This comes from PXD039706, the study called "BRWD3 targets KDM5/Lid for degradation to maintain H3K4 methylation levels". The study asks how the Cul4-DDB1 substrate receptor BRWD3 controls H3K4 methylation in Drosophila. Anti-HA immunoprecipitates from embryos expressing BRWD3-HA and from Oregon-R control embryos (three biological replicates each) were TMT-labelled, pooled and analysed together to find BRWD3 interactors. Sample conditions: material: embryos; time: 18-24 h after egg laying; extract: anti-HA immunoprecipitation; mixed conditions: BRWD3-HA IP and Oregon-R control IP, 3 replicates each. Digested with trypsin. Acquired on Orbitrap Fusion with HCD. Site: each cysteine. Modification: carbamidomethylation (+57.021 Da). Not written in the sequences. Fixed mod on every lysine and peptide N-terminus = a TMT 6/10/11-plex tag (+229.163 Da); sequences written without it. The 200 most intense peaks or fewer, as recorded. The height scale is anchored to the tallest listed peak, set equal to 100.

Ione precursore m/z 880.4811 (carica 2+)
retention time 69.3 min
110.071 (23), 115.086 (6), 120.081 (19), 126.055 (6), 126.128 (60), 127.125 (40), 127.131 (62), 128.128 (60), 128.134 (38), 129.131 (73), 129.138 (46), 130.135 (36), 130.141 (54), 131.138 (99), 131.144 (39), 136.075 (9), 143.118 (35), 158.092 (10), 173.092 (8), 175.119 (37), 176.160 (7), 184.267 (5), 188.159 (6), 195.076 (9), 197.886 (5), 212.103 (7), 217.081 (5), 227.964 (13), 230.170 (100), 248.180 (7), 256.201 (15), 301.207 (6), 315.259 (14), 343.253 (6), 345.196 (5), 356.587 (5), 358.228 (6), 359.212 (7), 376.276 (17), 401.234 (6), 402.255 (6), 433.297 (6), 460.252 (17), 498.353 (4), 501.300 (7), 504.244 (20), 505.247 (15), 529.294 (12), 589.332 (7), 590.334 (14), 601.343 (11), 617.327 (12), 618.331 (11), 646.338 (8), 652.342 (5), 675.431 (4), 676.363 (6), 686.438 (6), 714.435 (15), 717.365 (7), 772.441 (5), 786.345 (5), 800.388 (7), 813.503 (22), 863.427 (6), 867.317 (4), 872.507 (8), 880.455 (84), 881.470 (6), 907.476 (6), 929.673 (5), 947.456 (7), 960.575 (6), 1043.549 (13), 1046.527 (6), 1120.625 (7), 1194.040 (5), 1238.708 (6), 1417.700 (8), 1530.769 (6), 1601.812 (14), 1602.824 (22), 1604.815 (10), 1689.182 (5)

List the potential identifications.
- LSGNLVFPQDEVGR: confident

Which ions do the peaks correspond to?
230.170: whole tag
131.138: reporter
129.131: reporter
127.131: reporter
128.128: reporter
126.128: reporter
130.141: reporter
129.138: reporter
127.125: reporter
131.144: reporter
128.134: reporter
175.119: y1
130.135: reporter
813.503: b6
120.081: Imm-F
460.252: y4
714.435: b5
315.259: a1
601.343: b4
158.092: y1-NH3
1417.700: y13
800.388: y7
947.456: y8
686.438: a5
1046.527: y9
960.575: b7
343.253: b1